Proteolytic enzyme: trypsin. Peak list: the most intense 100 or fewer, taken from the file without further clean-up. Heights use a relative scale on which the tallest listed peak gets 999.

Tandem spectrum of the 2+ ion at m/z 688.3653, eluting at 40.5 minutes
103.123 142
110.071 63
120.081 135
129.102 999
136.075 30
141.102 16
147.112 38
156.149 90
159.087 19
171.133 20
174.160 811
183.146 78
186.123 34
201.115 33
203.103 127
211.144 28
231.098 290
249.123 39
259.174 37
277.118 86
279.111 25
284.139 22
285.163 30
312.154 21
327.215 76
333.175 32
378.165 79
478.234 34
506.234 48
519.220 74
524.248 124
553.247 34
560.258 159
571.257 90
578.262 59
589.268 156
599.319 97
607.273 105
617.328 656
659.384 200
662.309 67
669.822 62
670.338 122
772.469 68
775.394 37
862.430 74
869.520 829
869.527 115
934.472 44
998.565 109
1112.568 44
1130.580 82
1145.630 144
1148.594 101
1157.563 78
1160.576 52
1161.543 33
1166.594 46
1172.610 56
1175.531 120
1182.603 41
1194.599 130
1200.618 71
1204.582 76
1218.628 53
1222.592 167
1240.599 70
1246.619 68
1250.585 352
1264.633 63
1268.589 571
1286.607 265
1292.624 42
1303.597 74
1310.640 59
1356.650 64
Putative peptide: TEFEPIGGVISAR - near certain, 99%
Mods: none
Calculated monoisotopic mass: 1374.7143 Da
Precursor mass error: +1.2 ppm
Share of listed intensity explained: 22%
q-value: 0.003
Measured neutral mass: 1374.716 Da
Peak identities:
120.08	imm F
203.10	a2
231.10	b2
378.17	b3
659.38	y7
772.47	y8
869.52	y9
998.57	y10
1112.57	b11-H2O
1130.58	b11
1145.63	y11